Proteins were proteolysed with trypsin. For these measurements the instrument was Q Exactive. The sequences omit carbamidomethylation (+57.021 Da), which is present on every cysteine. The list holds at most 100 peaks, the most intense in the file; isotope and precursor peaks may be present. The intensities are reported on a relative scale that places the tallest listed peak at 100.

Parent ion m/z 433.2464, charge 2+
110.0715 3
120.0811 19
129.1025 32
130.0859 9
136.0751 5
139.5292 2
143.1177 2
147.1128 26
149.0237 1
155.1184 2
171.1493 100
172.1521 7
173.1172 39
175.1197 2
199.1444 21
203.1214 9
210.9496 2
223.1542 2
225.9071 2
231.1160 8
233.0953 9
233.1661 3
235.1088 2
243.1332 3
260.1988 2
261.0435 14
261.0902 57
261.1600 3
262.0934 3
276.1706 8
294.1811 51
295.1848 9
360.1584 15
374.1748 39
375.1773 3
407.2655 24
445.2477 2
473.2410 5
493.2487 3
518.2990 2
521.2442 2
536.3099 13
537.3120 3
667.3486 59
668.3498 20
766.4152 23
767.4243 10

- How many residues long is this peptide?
  The peptide is 7 residues long.

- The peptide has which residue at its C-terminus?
  Lysine, written K.

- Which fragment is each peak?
  171.1493 a2 | 667.3486 y5 | 261.0902 int(ME) | 294.1811 y2 | 374.1748 int(MEL) | 129.1025 y1-H2O | 147.1128 y1 | 407.2655 y3 | 766.4152 y6 | 199.1444 b2 | 668.3498 y5 M+1 | 120.0811 imm F | 360.1584 int(VME) | 536.3099 y4 | 767.4243 y6 M+1 | 233.0953 int(ME-CO) | 130.0859 y1-NH3 | 203.1214 int(VM-CO) | 295.1848 y2 M+1 | 231.1160 int(VM) | 276.1706 y2-H2O | 172.1521 a2 M+1 | 473.2410 int(VMEL) | 375.1773 int(MEL) M+1 | 243.1332 int(EL) | 262.0934 int(ME) M+1 | 233.1661 int(LF-CO) | 537.3120 y4 M+1 | 261.1600 int(LF) | 521.2442 int(MELF) | 518.2990 y4-H2O

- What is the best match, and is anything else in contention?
  VVMELFK
Chance of being right: 99%

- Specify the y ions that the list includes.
  y1, y2, y3, y4, y5 and y6.

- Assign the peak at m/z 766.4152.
  m/z: 766.4152 | Ion: y6 | Description: the last 6 residues (VMELFK), charge 1+

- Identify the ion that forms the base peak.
  Peak at m/z 171.1493, assigned a2: the first 2 residues (VV), charge 1+, minus CO.